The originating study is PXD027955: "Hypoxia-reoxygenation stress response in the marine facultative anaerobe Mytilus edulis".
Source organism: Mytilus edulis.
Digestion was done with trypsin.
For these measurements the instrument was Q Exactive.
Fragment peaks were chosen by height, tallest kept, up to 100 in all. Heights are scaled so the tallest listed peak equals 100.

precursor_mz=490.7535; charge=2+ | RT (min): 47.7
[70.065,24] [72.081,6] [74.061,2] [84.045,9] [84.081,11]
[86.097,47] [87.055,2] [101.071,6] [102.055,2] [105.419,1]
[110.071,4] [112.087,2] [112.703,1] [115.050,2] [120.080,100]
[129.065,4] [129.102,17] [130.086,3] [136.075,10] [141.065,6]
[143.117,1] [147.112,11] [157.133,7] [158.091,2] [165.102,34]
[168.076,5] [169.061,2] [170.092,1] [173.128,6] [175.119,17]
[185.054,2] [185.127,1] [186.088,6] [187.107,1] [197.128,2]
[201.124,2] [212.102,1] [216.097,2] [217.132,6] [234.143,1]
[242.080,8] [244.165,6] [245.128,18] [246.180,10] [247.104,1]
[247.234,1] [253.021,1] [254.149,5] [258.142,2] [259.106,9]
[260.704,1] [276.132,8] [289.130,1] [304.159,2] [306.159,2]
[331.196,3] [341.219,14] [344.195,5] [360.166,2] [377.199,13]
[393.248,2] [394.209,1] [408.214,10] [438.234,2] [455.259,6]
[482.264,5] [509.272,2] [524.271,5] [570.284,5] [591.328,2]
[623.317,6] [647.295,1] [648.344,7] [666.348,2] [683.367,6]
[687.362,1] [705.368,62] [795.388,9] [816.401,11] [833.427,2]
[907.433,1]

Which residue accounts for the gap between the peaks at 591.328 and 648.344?
The gap comes to 57.016. The residue that fits is glycine (G), residue mass 57.021.

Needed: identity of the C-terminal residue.
Residue: arginine (R).

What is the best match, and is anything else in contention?
FQGGTIAMR
Chance of being right: 0.99

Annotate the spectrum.
120.080	imm. F
705.368	y7
86.097	imm. L/I
175.119	y1
377.199	y3
816.401	y8-17
408.214	y8-18^2+
84.045	imm. Q-17
259.106	b2-17
276.132	b2
648.344	y6
157.133	internal IA-28
101.071	imm. Q
115.050	internal GG
112.087	imm. R-17
158.091	y1-17
216.097	internal GGT
833.427	y8
87.055	internal GG-28
360.166	y3-17
74.061	imm. T
591.328	y5
306.159	y2
687.362	y7-18
185.127	internal IA
289.130	y2-17
Another precursor seems to contribute: QGILDNPPK, charge 2, m/z 491.27; its peaks: y1 147.112, b2 186.088, y2 244.165, y3 341.219, y4 455.259, y5 570.284, y6 683.367